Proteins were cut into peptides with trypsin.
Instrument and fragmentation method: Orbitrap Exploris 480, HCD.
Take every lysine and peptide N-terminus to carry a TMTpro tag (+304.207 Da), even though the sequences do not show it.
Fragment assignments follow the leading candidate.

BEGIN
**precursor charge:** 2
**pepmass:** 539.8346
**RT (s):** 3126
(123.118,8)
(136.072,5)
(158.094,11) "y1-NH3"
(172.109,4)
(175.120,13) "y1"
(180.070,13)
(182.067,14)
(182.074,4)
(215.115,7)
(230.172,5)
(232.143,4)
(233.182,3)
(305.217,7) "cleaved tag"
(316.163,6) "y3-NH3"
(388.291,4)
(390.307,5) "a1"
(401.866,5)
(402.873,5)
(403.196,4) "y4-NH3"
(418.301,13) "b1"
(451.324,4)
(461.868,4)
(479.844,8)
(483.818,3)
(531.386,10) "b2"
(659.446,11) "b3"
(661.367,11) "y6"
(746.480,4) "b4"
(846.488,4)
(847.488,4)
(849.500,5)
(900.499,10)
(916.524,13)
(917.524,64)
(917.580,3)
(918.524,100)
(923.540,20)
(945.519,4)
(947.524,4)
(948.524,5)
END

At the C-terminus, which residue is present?
Arginine, written R.

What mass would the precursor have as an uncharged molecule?
It comes to 1077.655 Da, via (m/z − 1.00728) × 2.

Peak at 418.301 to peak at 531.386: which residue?
Delta = 113.085; match: leucine or isoleucine (L/I) (residue mass 113.084).

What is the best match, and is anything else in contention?
LLQSSAR
Estimated confidence: secure, 99%

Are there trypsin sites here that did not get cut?
None present.